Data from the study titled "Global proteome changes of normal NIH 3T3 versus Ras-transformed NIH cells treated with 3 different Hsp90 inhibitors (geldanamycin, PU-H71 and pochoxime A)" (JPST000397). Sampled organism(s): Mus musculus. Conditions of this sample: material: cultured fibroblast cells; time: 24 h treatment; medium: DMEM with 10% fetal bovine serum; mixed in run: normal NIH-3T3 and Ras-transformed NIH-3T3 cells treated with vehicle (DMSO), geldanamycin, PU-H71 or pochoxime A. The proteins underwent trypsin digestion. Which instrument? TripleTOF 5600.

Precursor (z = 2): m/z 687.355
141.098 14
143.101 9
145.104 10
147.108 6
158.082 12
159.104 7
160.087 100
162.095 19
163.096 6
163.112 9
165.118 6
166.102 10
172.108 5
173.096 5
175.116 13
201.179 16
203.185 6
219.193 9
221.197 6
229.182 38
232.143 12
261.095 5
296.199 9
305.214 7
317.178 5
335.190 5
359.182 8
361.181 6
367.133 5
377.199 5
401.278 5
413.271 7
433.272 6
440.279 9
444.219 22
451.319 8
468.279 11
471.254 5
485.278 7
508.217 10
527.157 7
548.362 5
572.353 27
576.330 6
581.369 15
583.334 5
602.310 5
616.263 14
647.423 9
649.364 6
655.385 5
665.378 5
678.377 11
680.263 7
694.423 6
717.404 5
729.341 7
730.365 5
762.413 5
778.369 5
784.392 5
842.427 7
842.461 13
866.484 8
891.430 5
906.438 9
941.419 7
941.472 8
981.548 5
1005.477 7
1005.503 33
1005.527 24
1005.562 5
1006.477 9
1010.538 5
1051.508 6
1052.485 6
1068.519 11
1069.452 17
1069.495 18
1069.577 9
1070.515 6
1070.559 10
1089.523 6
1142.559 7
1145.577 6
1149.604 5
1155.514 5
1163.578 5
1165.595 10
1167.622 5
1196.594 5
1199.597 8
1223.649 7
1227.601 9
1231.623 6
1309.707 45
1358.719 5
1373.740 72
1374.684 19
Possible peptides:
  [+304.2054]-YLLGDM[+15.9949]EGR	90%
Elemental formula: C52[13C]7H96N15[15N]O19S | Monoisotopic mass: 1372.6964 Da | Share of listed intensity explained: 15% | Source protein: DNA damage-binding protein 1 (Ddb1, Q3U1J4) | Position in protein: 271-279 | Organism: Mus musculus
Peak assignments:
175.116 → y1
232.143 → y2
361.181 → y3
508.217 → y4
680.263 → y6
906.438 → y8
468.279 → b1
581.369 → b2
866.484 → b5
1142.559 → b7
1199.597 → b8
444.219 → y4-CH4SO
616.263 → y6-CH4SO
440.279 → a1
305.214 → intact tag